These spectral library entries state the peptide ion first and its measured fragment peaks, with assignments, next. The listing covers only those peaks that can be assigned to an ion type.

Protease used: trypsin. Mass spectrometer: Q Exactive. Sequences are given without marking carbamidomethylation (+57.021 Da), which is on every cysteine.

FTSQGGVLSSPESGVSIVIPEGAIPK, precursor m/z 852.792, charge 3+
(185.092, 4) <int(SP)>
(185.165, 20) <int(VL-CO)>
(199.108, 9) <int(PE-CO)>
(201.124, 16) <int(LS)>
(213.160, 18) <int(VL)>
(221.129, 4) <a2>
(226.119, 8) <int(SGV-H2O)>
(226.155, 12) <y2-H2O>
(227.103, 34) <int(PE)>
(231.113, 4) <b2-H2O>
(244.129, 4) <int(SGV)>
(244.166, 61) <y2>
(249.123, 12) <b2>
(284.124, 18) <int(PEG)>
(296.124, 12) <int(SPE-H2O)>
(300.192, 14) <int(VLS)>
(314.134, 12) <int(SPE)>
(355.161, 56) <int(PEGA)>
(357.250, 12) <y3>
(468.245, 67) <int(PEGAI)>
(470.224, 9) <int(PESGV)>
(485.310, 14) <y5>
(521.234, 4) <b5>
(557.257, 4) <int(PESGVS)>
(649.330, 5) <a7>
(659.314, 8) <b7-H2O>
(677.326, 16) <b7>
(711.404, 100) <y7>
(790.409, 12) <b8>
(824.488, 48) <y8>
(923.556, 51) <y9>
(946.462, 4) <b10-H2O>
(964.473, 11) <b10>
(1036.638, 13) <y10>
(1123.673, 31) <y11>
(1316.612, 4) <b14-H2O>
(1317.605, 4) <b14-NH3>
(1334.617, 9) <b14>
(1502.710, 9) <b16-H2O>
(1503.712, 9) <b16-H2O 13C>
Posterior probability: 0.99